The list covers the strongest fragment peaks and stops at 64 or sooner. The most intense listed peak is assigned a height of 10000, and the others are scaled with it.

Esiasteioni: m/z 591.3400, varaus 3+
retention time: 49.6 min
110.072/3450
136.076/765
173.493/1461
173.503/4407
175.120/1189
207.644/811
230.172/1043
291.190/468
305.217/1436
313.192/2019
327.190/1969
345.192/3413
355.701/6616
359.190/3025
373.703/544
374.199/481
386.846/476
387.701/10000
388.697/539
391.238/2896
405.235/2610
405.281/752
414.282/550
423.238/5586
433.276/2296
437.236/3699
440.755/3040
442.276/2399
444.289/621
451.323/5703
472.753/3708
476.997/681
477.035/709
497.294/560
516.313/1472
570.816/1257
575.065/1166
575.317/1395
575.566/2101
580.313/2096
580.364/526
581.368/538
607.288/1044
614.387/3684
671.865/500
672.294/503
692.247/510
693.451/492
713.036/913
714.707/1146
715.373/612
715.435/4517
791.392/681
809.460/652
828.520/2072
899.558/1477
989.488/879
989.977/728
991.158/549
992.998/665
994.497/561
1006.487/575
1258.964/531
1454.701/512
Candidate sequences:
1. [TMTpro]-QM[Oxidation]HGVAITYK[TMTpro] (confidence 99%)
PTMs: a TMTpro tag on the N-terminus, oxidation on M2 and a TMTpro tag on K10 | Mass error: +1.9 ppm | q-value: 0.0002 | Neutral mass: 1770.998 Da | Stretches of unproven order: none
Peak annotations: 110.072 (imm H); 136.076 (imm Y); 305.217 (tag ion); 359.190 (b3++); 387.701 (b4++); 405.281 (a1+); 433.276 (b1+); 437.236 (b5++); 451.323 (y1+); 472.753 (b6++); 516.313 (b2-CH4SO+); 570.816 (b8-H2O++); 580.313 (b2+); 614.387 (y2+); 715.435 (y3+); 809.460 (b5-CH4SO+); 828.520 (y4+); 899.558 (y5+)

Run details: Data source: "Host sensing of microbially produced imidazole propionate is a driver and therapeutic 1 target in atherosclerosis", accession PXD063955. Source organism: Mus musculus. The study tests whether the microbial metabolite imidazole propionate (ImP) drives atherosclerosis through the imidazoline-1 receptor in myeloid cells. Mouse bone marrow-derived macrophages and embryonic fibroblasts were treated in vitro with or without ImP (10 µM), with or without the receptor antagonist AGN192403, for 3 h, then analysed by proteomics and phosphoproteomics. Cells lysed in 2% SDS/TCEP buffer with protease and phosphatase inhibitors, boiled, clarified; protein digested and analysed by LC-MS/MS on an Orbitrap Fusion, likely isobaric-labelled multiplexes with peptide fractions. Proteins were cut into peptides with trypsin. Fragmentation: HCD; instrument: Orbitrap Fusion.